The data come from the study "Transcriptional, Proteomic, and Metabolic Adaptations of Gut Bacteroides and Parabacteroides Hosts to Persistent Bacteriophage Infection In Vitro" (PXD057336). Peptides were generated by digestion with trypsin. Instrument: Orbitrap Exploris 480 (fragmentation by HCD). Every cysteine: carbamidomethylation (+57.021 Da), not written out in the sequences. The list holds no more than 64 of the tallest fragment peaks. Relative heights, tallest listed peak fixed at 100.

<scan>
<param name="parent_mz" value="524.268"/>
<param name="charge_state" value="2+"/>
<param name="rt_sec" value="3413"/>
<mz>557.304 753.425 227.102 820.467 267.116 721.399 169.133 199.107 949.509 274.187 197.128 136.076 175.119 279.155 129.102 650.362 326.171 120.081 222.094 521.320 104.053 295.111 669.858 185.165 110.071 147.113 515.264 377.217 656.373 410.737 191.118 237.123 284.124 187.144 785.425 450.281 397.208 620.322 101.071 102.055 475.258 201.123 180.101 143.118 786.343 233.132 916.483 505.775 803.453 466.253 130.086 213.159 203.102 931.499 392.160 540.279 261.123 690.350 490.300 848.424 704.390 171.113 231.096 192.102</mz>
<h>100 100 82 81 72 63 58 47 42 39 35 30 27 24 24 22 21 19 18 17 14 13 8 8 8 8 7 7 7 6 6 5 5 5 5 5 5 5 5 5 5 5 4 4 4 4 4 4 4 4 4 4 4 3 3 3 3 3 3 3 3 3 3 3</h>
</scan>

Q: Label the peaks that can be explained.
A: 175.119: y1 +R, 274.187: y2 +V, 557.304: y5 +PAD, 279.155: y5^2+, 656.373: y6 +V, 753.425: y7 +P, 377.217: y7^2+, 916.483: y8 +Y, 295.111: b2 +MY, 392.160: b3 +P, 540.279: y5-17, 267.116: a2, 515.264: parent-18^2+, 284.124: int(PAD), 104.053: imm(M), 136.076: imm(Y)

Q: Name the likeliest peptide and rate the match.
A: MYPVPADVR [99%]

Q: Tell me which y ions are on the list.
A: y1, y2, y5, y6, y7 and y8.

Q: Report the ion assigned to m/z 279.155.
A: m/z 279.155 is due to y5^2+, that is, the last 5 residues (PADVR), charge 2+.

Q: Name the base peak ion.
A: You are looking at y5 at m/z 557.304, which corresponds to the last 5 residues (PADVR), charge 1+.